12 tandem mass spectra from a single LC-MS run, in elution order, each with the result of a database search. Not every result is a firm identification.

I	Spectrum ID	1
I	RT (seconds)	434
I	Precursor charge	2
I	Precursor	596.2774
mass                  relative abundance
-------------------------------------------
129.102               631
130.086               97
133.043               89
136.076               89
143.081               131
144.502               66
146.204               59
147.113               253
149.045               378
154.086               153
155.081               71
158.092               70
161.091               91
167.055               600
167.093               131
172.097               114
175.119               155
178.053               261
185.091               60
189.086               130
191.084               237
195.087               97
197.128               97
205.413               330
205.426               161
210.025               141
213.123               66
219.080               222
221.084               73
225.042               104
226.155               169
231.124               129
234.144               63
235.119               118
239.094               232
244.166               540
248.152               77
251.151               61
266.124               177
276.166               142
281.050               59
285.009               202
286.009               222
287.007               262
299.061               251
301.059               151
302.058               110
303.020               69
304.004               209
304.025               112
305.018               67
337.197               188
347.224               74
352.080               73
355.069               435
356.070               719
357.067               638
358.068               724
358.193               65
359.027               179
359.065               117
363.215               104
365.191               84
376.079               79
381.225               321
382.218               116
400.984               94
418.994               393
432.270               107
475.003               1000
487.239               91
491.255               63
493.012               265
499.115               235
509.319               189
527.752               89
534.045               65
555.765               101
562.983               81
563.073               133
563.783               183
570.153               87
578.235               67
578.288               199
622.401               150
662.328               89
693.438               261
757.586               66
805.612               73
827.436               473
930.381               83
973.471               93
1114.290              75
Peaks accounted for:
y1 +K 147.11
y2 +P 244.17
y3 +H 381.23
y4 +K 509.32
y5 +L 622.40
y6 +A 693.44
y6++ 347.22
y8 +C[Trioxidation]E 973.47
y8++ 487.24
b2 +M[Oxidation]A 219.08
b4 +C[Trioxidation]E 499.12
b5 +A 570.15
y1-H2O 129.10
y1-NH3 130.09
y2-H2O 226.16
y3-H2O 363.22
b2-CH4SO 155.08
b8-H2O 930.38
a2 191.08
ID: M[Oxidation]AC[Trioxidation]EALKHPK, highly likely, 90%
Calculated mass: 1190.5424 Da

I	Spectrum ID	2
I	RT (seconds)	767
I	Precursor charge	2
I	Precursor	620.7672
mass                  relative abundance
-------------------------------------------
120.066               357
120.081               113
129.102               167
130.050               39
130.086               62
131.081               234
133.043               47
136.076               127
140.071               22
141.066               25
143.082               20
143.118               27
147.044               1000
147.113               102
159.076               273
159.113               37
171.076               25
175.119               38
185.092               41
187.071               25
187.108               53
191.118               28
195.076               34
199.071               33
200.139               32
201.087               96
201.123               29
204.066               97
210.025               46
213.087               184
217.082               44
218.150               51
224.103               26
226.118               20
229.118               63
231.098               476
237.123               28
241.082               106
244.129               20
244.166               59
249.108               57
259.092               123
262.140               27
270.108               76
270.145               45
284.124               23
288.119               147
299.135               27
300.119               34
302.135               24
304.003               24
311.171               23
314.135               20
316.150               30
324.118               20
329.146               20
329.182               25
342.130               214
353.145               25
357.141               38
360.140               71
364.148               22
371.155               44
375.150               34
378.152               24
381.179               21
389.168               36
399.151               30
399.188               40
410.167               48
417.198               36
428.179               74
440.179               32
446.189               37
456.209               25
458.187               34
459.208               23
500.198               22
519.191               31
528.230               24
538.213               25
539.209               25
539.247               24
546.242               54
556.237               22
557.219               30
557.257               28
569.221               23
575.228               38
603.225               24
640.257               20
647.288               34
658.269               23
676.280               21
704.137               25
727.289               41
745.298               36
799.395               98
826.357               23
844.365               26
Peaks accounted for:
y1 +K 147.11
y2 +D[Cation:Na] 284.12
y3 +S 371.16
y8++ 456.21
b2 +EE 259.09
b4 +AQ 458.19
b5 +V 557.26
y1-H2O 129.10
y1-NH3 130.09
y3-H2O 353.15
b2-H2O 241.08
b4-H2O 440.18
b5-H2O 539.25
a2 231.10
a3 302.14
ID: EEAQVTPDSDK, carrying a sodium ion in place of a proton (+21.982 Da) at an undetermined site, more likely than not, 75%; or anything else, less likely, 25%

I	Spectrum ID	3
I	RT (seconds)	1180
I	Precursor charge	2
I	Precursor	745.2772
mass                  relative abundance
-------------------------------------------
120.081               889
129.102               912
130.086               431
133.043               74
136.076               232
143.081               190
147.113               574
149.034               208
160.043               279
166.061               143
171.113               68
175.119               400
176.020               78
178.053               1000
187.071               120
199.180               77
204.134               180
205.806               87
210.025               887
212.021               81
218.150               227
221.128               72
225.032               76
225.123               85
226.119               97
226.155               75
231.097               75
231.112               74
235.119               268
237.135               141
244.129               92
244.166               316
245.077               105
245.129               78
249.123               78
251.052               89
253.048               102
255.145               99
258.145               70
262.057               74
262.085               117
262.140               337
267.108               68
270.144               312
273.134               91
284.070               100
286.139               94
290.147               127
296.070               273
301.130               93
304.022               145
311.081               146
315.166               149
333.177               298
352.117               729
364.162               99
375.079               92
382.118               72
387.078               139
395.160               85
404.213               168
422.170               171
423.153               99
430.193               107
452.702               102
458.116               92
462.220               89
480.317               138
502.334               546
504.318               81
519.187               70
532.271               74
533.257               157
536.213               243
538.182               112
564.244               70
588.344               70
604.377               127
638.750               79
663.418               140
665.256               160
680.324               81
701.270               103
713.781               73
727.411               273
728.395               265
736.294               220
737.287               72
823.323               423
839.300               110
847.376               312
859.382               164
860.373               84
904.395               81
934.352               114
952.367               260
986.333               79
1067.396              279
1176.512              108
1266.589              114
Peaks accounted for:
y1 +K 147.11
y2 +D 262.14
y3 +C[Carbamidomethyl] 422.17
y4 +N 536.21
y5 +E 665.26
y6 +A 736.29
y7 +S 823.32
y8 +E 952.37
y9 +D 1067.40
b2 +TC[Trioxidation] 253.05
b3 +V 352.12
b4 +A 423.15
b5 +D 538.18
y1-H2O 129.10
y1-NH3 130.09
y2-H2O 244.13
y4-NH3 519.19
y8-H2O 934.35
a4 395.16
internal VAD 286.14
imm C(cam) 133.04
ID: TC[Trioxidation]VADESAENC[Carbamidomethyl]DK, highly likely, 90%
Calculated mass: 1488.5345 Da

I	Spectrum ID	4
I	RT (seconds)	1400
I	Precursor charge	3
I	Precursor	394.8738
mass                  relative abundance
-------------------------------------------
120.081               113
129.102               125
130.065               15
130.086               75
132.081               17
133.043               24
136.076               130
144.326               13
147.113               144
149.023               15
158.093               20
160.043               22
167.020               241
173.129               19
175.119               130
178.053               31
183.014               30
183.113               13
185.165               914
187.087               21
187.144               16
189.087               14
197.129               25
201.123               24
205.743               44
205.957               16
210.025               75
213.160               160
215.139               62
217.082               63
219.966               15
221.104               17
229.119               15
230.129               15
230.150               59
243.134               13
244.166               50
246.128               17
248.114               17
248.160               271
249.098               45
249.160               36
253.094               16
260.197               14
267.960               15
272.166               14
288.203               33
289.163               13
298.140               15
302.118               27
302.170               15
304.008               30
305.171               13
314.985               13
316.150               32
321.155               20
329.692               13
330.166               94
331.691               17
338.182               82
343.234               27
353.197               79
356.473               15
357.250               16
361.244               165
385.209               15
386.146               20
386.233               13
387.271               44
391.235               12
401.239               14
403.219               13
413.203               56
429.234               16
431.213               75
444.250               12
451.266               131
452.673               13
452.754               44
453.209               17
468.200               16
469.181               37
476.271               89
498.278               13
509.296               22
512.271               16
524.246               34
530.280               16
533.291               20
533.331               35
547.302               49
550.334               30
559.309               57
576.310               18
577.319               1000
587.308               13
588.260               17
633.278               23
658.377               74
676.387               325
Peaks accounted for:
y1 +K 147.11
y2 +T 248.16
b2 +LT 215.14
b3 +K 343.23
b5 +DE 587.31
y1-H2O 129.10
y1-NH3 130.09
y2-H2O 230.15
y4-NH3++ 246.13
b2-H2O 197.13
a2 187.14
a5 559.31
imm Y 136.08
ID: LTKDESPYTK via the M+1 peak, about even, 45%; or QHYGFVLYR, less likely, 20%; or anything else, less likely, 35%
More than one peptide fits the precursor and some of the fragments.

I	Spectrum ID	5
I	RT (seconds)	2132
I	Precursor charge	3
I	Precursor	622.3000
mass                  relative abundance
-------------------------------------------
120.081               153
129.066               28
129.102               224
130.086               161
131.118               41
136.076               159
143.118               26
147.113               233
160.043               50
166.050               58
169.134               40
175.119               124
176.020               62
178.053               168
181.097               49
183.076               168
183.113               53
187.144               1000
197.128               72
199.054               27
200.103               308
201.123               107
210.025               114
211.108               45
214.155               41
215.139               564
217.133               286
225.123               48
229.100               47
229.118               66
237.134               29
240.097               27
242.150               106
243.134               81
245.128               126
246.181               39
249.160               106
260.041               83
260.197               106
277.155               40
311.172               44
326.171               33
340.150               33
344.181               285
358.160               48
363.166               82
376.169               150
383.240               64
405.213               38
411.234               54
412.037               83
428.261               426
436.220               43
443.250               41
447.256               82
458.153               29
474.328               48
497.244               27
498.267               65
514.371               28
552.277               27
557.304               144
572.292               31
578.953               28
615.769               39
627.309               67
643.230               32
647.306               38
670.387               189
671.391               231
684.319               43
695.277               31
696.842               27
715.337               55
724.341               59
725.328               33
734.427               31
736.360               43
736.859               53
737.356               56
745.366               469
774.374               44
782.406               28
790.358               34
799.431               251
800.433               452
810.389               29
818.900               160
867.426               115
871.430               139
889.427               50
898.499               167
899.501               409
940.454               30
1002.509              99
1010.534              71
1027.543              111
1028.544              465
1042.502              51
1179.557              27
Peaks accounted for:
y1 +K 147.11
y2 +L 260.20
y3++ +L 187.14
y4 +T 474.33
y10 1042.50
y11 +H 1179.56
y12++ +N 647.31
y13++ +V 696.84
y14++ +P 745.37
y14+++ 497.24
y15++ +F 818.90
y16++ +P 867.43
b2 +MP 229.10
b3 +F 376.17
b5 +PV 572.29
y1-H2O 129.10
y1-NH3 130.09
y7-NH3 810.39
y14-H2O++ 736.36
y14-NH3++ 736.86
b3-H2O 358.16
internal PVN 311.17
internal DTLL 443.25
imm F 120.08
y14-NH3++ isotope 737.36
ID: MPFPVNHGASSEDTLLK and a sodium ion in place of a proton (+21.982 Da), position not fixed by the fragments, highly likely, 90%

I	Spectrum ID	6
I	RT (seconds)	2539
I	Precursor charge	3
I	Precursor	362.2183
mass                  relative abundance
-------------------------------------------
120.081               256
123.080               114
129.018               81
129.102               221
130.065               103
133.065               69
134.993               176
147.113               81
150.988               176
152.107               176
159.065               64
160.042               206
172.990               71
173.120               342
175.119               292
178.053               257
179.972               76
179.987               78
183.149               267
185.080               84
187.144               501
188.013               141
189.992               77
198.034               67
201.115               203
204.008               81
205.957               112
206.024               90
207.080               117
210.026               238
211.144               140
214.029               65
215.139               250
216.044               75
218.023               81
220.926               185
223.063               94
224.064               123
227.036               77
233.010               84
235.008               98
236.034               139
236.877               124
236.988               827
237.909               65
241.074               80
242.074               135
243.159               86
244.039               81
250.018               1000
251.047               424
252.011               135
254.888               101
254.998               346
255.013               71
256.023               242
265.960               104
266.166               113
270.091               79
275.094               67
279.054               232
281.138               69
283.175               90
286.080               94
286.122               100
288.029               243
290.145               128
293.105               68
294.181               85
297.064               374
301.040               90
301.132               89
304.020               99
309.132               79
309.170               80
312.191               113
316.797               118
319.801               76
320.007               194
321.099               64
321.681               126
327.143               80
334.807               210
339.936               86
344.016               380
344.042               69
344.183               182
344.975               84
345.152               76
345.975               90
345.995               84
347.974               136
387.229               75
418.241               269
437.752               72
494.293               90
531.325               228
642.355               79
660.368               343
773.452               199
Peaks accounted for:
y1 +R 175.12
y2 +D 290.15
y3 +K 418.24
y4 +I 531.33
y4++ 266.17
y5 +E 660.37
y6 +I 773.45
y6++ 387.23
y7++ +T 437.75
y8++ +L 494.29
b2 +PL 211.14
b3 +T 312.19
y5-H2O 642.36
y5-H2O++ 321.68
b3-H2O 294.18
a2 183.15
ID: PLTIEIKDR, almost certain, 99%
Calculated mass: 1083.6288 Da

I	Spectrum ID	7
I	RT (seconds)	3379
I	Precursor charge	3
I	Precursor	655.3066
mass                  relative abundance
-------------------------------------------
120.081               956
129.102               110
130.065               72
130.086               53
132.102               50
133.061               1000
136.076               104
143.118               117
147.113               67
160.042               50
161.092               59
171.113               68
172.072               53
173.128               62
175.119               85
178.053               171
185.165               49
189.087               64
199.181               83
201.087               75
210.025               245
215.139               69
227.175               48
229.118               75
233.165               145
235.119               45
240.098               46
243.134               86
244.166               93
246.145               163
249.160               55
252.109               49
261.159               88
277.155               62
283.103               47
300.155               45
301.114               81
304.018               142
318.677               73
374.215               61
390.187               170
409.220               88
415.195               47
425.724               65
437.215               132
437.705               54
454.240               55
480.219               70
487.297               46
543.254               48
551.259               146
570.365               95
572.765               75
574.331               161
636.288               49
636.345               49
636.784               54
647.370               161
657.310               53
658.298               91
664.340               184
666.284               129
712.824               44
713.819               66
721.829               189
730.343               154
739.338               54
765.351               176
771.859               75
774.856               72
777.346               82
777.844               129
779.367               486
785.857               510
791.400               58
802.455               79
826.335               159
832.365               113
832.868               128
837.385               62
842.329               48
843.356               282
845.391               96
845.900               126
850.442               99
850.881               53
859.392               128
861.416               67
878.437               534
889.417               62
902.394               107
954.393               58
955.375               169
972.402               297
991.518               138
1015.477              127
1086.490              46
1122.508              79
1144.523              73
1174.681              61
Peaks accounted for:
y1 +K 147.11
y6 765.35
y7 +I 878.44
y8 +L 991.52
b9 1086.49
b12++ +IDQ 721.83
y1-H2O 129.10
y1-NH3 130.09
y7-NH3 861.42
b8-H2O 955.38
b12-H2O++ 712.82
ID: HLQIEIEGLIDQM[Oxidation]IDK, carrying an iron(III) ion in place of three protons (+52.911 Da) at an undetermined site, less likely, 25%; or anything else, more likely than not, 75%

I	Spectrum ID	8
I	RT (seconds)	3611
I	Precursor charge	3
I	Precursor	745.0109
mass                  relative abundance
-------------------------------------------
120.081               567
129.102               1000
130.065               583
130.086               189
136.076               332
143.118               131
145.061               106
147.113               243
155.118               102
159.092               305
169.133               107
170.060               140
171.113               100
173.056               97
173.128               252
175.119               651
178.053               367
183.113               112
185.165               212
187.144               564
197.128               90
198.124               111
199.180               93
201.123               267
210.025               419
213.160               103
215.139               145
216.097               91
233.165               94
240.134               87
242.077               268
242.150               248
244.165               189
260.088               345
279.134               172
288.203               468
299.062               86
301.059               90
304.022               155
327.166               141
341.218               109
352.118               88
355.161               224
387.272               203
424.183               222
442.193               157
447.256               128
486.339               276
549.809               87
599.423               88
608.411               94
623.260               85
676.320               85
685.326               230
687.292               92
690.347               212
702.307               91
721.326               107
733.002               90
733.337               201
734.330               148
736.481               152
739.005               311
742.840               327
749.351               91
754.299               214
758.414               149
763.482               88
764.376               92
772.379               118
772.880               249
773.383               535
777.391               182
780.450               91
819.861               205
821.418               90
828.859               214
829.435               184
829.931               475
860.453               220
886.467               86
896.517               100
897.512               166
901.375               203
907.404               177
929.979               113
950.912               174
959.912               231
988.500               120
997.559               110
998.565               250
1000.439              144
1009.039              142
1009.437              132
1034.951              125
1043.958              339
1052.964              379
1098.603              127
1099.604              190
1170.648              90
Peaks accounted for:
y1 +R 175.12
y2 +L 288.20
y6 690.35
y8 +GL 860.45
y9 +Q 988.50
y13++ 742.84
y15++ +GD 828.86
y17++ +FD 959.91
y18++ +V 1009.44
y19++ +S 1052.96
y19+++ 702.31
b7 749.35
b11++ 623.26
b12++ +Q 687.29
y13-NH3++ 734.33
y15-H2O++ 819.86
y17-H2O++ 950.91
y18-H2O++ 1000.44
y19-H2O++ 1043.96
b2-H2O 198.12
parent-H2O+++ 739.01
imm F 120.08
ID: KSVFDGDDLMVQGLGESELR + a calcium ion in place of two protons (+37.947 Da) (site open), highly likely, 90%

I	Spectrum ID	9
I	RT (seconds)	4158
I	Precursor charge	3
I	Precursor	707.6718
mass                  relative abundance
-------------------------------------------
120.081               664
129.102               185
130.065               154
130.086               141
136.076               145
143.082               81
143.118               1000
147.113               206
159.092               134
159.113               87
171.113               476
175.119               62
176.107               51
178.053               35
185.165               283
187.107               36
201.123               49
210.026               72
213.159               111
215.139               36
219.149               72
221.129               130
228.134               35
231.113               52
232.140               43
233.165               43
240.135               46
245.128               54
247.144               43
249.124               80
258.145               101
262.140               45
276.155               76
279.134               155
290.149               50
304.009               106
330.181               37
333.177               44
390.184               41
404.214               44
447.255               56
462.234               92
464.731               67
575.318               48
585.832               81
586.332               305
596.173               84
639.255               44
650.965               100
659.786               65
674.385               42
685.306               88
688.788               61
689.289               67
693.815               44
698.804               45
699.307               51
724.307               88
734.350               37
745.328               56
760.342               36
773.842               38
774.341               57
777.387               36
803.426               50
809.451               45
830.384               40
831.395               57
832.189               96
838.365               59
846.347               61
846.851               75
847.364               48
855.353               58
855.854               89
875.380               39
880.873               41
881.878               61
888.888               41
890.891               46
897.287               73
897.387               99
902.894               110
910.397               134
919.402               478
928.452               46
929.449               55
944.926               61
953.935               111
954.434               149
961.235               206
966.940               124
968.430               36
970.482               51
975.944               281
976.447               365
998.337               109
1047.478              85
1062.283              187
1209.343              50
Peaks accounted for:
y1 +K 147.11
y2 +E 276.16
y3 +W 462.23
y4 +L 575.32
y5 +V 674.39
y6 +E 803.43
y14++ 890.89
y15++ +G 919.40
y16++ +I 975.94
y16+++ 650.97
b2 +AV 171.11
y1-H2O 129.10
y1-NH3 130.09
y2-H2O 258.15
y13-H2O++ 838.37
y14-H2O++ 881.88
y15-H2O++ 910.40
y16-H2O++ 966.94
a2 143.12
imm Y 136.08
imm W 159.09
y16++ isotope 976.45
ID: AVIGSTYMLTQDEVLWEK with a potassium ion in place of a proton (+37.956 Da) (unlocalised), highly likely, 90%

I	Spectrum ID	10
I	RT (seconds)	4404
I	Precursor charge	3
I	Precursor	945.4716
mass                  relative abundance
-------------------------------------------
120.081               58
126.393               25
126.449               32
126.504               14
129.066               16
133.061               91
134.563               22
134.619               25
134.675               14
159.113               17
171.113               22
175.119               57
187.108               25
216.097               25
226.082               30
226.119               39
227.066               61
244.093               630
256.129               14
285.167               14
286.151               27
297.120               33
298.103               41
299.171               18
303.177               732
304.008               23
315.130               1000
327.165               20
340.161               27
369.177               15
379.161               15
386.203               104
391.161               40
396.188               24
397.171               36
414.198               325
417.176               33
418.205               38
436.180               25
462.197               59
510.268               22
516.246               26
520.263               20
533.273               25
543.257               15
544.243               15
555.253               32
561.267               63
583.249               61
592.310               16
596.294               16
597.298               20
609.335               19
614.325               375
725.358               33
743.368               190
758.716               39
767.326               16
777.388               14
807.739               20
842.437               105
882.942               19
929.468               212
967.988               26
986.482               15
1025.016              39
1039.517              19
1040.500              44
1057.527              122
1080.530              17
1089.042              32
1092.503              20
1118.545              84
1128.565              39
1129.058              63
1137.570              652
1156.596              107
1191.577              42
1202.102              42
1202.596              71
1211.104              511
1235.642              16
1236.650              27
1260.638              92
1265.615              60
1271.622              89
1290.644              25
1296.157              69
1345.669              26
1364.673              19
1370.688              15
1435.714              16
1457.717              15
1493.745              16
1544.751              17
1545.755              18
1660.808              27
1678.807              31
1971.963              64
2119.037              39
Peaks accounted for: no assignments
ID: no reliable match

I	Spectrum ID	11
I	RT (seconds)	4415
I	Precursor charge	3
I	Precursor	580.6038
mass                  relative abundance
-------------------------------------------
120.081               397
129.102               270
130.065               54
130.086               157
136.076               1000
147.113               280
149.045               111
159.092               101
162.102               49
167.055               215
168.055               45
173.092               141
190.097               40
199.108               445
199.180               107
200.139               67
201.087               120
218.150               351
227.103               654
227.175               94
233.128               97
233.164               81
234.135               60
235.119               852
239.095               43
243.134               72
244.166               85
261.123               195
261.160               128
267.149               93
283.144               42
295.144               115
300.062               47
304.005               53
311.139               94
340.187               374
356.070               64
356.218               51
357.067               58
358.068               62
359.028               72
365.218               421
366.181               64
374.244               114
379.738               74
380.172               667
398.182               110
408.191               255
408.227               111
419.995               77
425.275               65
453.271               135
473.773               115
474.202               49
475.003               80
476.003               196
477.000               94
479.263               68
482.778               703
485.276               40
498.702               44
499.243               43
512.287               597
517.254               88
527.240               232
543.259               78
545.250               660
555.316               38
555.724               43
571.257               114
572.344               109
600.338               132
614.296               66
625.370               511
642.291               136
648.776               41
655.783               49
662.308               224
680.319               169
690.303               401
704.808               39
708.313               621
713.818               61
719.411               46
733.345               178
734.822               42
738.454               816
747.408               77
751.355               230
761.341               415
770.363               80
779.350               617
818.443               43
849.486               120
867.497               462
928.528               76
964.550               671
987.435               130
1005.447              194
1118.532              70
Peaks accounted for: no assignments
ID: unidentified

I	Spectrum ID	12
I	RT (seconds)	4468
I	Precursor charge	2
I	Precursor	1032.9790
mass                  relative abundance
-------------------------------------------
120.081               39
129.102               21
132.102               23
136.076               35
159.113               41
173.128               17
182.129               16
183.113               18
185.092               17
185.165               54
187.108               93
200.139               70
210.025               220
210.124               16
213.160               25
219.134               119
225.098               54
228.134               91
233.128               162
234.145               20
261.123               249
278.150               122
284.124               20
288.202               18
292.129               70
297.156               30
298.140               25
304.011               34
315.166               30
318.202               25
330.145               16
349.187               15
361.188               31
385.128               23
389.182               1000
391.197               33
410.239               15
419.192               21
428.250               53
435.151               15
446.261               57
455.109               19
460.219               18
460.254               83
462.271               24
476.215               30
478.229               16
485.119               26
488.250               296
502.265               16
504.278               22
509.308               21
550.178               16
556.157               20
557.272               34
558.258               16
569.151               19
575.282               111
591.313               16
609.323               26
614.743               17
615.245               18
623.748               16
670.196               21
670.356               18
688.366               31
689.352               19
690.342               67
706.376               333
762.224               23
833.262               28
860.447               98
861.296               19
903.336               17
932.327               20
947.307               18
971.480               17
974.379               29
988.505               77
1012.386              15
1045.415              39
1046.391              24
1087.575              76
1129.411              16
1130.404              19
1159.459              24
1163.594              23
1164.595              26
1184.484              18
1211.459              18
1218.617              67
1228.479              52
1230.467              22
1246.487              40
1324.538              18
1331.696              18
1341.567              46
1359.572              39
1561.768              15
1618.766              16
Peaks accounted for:
y2 +LR 288.20
y4 +SE 504.28
y6 +GE 690.34
y8 +GL 860.45
y9 +Q 988.51
y10 +V 1087.58
b2 +SV 187.11
y9-NH3 971.48
a2 159.11
imm F 120.08
ID: SVFD[Dehydrated]GDDLM[Oxidation]VQGLGESELR, less likely, 10%; or SVFDGD[Dehydrated]DLM[Oxidation]VQGLGESELR, less likely, 10%; or SVFDGDD[Dehydrated]LM[Oxidation]VQGLGESELR, less likely, 10%; or anything else, more likely than not, 70%
Same sequence; the site is what is uncertain.

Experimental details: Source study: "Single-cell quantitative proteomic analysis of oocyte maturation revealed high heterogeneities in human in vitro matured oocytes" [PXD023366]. Species: Homo sapiens. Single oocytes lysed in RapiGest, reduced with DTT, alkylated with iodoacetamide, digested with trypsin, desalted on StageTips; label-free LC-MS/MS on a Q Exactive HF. The proteins underwent trypsin digestion. Instrument used: Q Exactive HF. Fragmentation used: HCD.